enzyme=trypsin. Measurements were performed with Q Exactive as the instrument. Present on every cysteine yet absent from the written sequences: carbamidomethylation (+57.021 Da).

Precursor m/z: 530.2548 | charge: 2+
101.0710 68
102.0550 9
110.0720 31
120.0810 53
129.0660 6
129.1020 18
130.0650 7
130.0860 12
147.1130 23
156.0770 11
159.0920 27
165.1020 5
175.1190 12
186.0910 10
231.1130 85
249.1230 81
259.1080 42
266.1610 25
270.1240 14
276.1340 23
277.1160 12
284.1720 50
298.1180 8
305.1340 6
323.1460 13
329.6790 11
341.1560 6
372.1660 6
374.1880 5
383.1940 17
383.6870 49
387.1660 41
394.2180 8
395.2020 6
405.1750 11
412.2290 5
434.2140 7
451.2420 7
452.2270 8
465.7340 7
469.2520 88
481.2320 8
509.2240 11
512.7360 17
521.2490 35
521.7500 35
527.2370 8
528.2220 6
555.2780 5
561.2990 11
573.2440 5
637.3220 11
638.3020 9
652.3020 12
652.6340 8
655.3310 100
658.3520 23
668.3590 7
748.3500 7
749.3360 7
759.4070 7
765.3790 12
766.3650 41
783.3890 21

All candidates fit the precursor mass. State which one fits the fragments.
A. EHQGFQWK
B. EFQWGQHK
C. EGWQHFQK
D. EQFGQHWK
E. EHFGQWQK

B
Per candidate, the matched b and y ions number 2 for A, 9 for B, 2 for C, 4 for D and 2 for E.

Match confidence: 0.99
Ions assigned:
mz,ion
101.0710,imm. Q
102.0550,a1
110.0720,imm. H
120.0810,imm. F
129.1020,y1-H2O
130.0860,y1-NH3
147.1130,y1
159.0920,imm. W
249.1230,a2
259.1080,b2-H2O
266.1610,y2-H2O
276.1340,FQ internal
277.1160,b2
284.1720,y2
323.1460,GQH internal
372.1660,QWG internal
383.6870,y6-NH3^2
387.1660,b3-H2O
394.2180,y3-H2O
395.2020,y3-NH3
405.1750,b3
412.2290,y3
451.2420,y4-H2O
452.2270,y4-NH3
465.7340,y7^2
469.2520,y4
509.2240,WGQH internal
521.2490,precursor-H2O^2
521.7500,precursor-H2O^2 13C
573.2440,b4-H2O
638.3020,y5-NH3
655.3310,y5
766.3650,y6-NH3
783.3890,y6